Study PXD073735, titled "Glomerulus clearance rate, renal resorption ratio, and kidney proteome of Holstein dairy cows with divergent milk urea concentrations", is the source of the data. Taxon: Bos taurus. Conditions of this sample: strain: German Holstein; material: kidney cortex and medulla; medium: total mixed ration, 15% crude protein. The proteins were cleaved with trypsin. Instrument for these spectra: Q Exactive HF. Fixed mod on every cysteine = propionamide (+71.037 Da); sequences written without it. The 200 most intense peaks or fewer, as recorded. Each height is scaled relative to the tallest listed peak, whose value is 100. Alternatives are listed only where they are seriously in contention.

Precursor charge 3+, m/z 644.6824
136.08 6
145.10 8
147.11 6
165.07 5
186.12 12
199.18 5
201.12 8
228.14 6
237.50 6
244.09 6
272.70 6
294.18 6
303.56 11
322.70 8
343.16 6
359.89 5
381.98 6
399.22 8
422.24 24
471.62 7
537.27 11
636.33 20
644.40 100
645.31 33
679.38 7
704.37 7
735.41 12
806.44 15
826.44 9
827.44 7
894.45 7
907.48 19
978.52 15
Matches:
#1 VGKPAPEFQATAVVDGAFK 99%
Modified residues: none
Formula: C89H138N22O26
Calculated mass: 1931.0153 Da
Precursor mass error: +5.2 ppm
Cleavages seen: 11 of 18
From protein: Peroxiredoxin-2 (PRDX2, Q9BGI3)
Species: Bos taurus
Measured neutral mass: 1931.025 Da
Order taken from the database: V1-E7, G16-A17
Fragment annotation: y1 = 147.11 | y2 = 294.18 | y4 = 422.24 | y5 = 537.27 | y6 = 636.33 | y7 = 735.41 | y8 = 806.44 | y9 = 907.48 | y10 = 978.52 | b7 = 679.38 | b8 = 826.44 | GK internal = 186.12 | DGA internal = 244.09 | VDGA internal = 343.16 | b8 M+1 = 827.44